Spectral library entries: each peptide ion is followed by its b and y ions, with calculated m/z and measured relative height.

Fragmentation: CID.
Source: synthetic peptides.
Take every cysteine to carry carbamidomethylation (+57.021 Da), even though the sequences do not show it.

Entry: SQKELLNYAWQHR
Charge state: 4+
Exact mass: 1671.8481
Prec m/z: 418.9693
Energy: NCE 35
#mass|Rel. Int.|label
147.417|1|y3(3+)
172.600|1|b3(2+)
175.119|4|y1
209.443|1|y4(3+)
216.098|7|b2
220.622|1|y3(2+)
233.122|3|y5(3+)
237.121|2|b4(2+)
287.477|1|y6(3+)
293.663|5|b5(2+)
312.178|6|y2
313.662|7|y4(2+)
325.491|4|y7(3+)
344.193|3|b3
349.180|13|y5(2+)
350.205|16|b6(2+)
363.186|7|y8(3+)
407.227|15|b7(2+)
430.712|27|y6(2+)
440.236|7|y3
473.235|5|b4
486.593|54|y11(3+)
487.733|100|y7(2+)
488.759|14|b8(2+)
500.253|2|b12(3+)
524.277|4|b9(2+)
529.279|5|y12(3+)
544.275|17|y8(2+)
586.320|14|b5
600.817|6|y9(2+)
617.317|1|b10(2+)
626.316|6|y4
665.339|2|y10(2+)
681.346|1|b11(2+)
697.353|4|y5
699.404|4|b6
729.386|1|y11(2+)
793.415|1|y12(2+)
813.446|1|b7
860.416|1|y6
974.459|1|y7
//

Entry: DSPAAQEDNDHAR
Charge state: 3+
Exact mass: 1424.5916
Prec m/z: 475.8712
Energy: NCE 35
#mass|Rel. Int.|label
175.119|5|y1
192.111|1|y3(2+)
203.066|9|b2
246.156|1|y2
249.625|1|y4(2+)
300.119|1|b3
306.646|1|y5(2+)
364.160|4|y6(2+)
371.156|2|b4
383.215|1|y3
428.681|11|y7(2+)
442.193|2|b5
492.710|40|y8(2+)
498.242|1|y4
528.229|45|y9(2+)
563.747|22|y10(2+)
570.252|1|b6
590.729|1|b11(2+)
612.274|100|y11(2+)
612.285|100|y5
655.790|1|y12(2+)
699.294|1|b7
727.312|1|y6
814.321|1|b8
1055.450|1|y9
//

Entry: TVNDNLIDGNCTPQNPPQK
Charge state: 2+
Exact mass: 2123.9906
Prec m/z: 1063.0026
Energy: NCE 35
#mass|Rel. Int.|label
372.224|6|y3
430.193|2|b4
469.277|92|y4
535.258|1|y9(2+)
544.236|1|b5
583.320|15|y5
592.280|1|y10(2+)
620.791|1|y11(2+)
657.320|6|b6
678.304|1|y12(2+)
711.378|1|y6
770.404|8|b7
791.388|4|y14(2+)
808.431|100|y7
848.410|4|y15(2+)
885.431|16|b8
905.923|2|y16(2+)
909.479|25|y8
942.453|2|b9
962.945|21|y17(2+)
1012.479|1|y18(2+)
1056.496|1|b10
1069.510|2|y9
1183.552|10|y10
1216.526|9|b11
1240.574|36|y11
1317.574|26|b12
1355.601|51|y12
1414.627|1|b13
1468.685|20|y13
1542.685|9|b14
1581.769|5|y14
1656.728|51|b15
1695.812|2|y15
1753.781|1|b16
1810.839|1|y16
1978.892|1|b18
//

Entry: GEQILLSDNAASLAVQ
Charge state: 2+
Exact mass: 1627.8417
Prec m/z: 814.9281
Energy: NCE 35
#mass|Rel. Int.|label
246.145|6|y2
315.130|6|b3
317.182|9|y3
428.214|10|b4
430.266|5|y4
517.298|16|y5
541.298|21|b5
588.335|10|y6
654.382|85|b6
659.372|7|y7
741.414|38|b7
773.415|7|y8
856.441|3|b8
888.442|14|y9
970.484|4|b9
975.474|100|y10
1041.521|12|b10
1088.558|32|y11
1112.558|29|b11
1199.590|11|b12
1201.642|21|y12
1312.674|18|b13
1314.726|4|y13
1383.711|22|b14
1442.785|1|y14
1482.780|30|b15
//

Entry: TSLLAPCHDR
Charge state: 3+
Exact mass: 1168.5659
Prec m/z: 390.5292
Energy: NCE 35
#mass|Rel. Int.|label
175.119|2|y1
189.087|20|b2
214.106|1|y3(2+)
290.146|1|y2
294.121|1|y4(2+)
302.171|4|b3
342.648|17|y5(2+)
378.166|37|y6(2+)
415.255|3|b4
427.205|1|y3
434.708|42|y7(2+)
440.721|1|b8(2+)
486.292|2|b5
491.250|100|y8(2+)
534.766|20|y9(2+)
583.345|1|b6
587.235|1|y4
684.288|5|y5
743.376|1|b7
755.325|1|y6
868.409|1|y7
//

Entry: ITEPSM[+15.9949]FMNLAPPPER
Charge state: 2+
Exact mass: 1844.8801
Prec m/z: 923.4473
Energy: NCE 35
#mass|Rel. Int.|label
304.162|1|y2
344.182|1|b3
401.214|1|y3
441.234|1|b4
447.246|1|y8(2+)
498.267|5|y4
512.766|1|y9(2+)
528.266|1|b5
586.300|1|y10(2+)
595.320|100|y5
659.818|1|y11(2+)
666.357|14|y6
675.302|1|b6
703.334|1|y12(2+)
751.860|32|y13(2+)
779.441|3|y7
816.381|6|y14(2+)
822.370|1|b7
866.905|2|y15(2+)
893.484|5|y8
953.411|1|b8
1024.524|2|y9
1067.454|2|b9
1171.593|3|y10
1180.538|7|b10
1251.575|47|b11
1318.628|1|y11
1348.628|3|b12
1405.660|1|y12
1445.680|1|b13
1502.713|4|y13
1631.756|1|y14
1671.776|1|b15
//